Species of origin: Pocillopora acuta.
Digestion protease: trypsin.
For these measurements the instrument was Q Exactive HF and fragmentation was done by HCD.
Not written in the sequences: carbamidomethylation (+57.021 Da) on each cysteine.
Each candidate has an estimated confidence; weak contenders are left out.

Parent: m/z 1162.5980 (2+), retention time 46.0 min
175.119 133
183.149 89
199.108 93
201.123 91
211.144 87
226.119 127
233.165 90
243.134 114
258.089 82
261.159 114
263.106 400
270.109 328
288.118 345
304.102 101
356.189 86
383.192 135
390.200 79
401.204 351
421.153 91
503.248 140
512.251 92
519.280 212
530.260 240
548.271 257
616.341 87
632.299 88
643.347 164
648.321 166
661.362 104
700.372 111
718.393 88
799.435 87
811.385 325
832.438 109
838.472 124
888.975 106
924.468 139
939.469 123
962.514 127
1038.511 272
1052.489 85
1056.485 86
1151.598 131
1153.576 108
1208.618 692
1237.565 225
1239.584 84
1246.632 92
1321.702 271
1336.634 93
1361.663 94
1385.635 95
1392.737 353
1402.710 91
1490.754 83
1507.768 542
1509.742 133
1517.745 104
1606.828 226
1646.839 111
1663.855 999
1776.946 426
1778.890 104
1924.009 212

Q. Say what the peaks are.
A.
519.28: y4
648.32: y5
811.39: y6
924.47: y7
1038.51: y8
1151.60: y9
1208.62: y10
1321.70: y11
1392.74: y12
1507.77: y13
1606.83: y14
1663.86: y15
832.44: y15^2
1776.95: y16
888.98: y16^2
1924.01: y17
962.51: y17^2
288.12: b3
401.20: b4
548.27: b5
661.36: b6
1490.75: y13-NH3
1646.84: y15-NH3
270.11: b3-H2O
383.19: b4-H2O
530.26: b5-H2O
643.35: b6-H2O
700.37: b7-H2O
799.44: b8-H2O
233.17: internal-LF-CO
243.13: internal-EL
261.16: internal-LF
390.20: internal-ELF

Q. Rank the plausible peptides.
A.
1. GTELFLGVDALGLNIYEKEDK | probable

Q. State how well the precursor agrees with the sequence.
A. The m/z calculates to 1162.6046, so the error is -5.7 ppm.

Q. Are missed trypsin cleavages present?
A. 1 (after K18).

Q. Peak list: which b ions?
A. b3, b4, b5 and b6.

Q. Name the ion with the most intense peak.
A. m/z 1663.855 = y15; the last 15 residues (GVDALGLNIYEKEDK), charge 1+.